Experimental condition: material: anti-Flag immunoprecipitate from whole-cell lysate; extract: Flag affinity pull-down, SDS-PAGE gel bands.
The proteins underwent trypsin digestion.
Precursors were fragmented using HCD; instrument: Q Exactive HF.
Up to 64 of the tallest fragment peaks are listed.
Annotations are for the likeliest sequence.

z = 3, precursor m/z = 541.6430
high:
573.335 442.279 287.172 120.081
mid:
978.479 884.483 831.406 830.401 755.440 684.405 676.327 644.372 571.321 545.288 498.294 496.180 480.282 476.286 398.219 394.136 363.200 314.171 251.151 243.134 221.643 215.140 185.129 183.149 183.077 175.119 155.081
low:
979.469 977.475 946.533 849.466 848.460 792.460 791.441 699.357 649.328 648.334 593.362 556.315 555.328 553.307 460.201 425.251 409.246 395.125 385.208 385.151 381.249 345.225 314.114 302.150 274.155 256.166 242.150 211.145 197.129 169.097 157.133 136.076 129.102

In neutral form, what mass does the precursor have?
By the relation M = (m/z − 1.00728) × 3, M is 1621.907 Da.

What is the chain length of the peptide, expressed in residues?
It contains 15 residues.

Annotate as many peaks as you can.
175.119 = y1 +R, 345.225 = y3 +AV, 442.279 = y4 +P, 221.643 = y4++, 571.321 = y5 +E, 684.405 = y6 +L, 755.440 = y7 +A, 884.483 = y8 +E, 243.134 = b2 +EL, 314.171 = b3 +A, 498.294 = b5 +LA, 425.251 = y4-NH3, 553.307 = y5-H2O, 409.246 = b4-H2O, 480.282 = b5-H2O, 593.362 = b6-H2O, 215.140 = a2, 256.166 = internal ALA

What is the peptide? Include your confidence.
ELALALQEALEPAVR
Match probability: 99%
Other candidates: none

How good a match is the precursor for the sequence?
+2.0 ppm, based on a calculated m/z of 541.6419.

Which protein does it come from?
Exosome complex component MTR3 (EXOSC6, Q5RKV6), residues 121 to 135.

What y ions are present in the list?
y1, y3, y4, y5, y6, y7 and y8.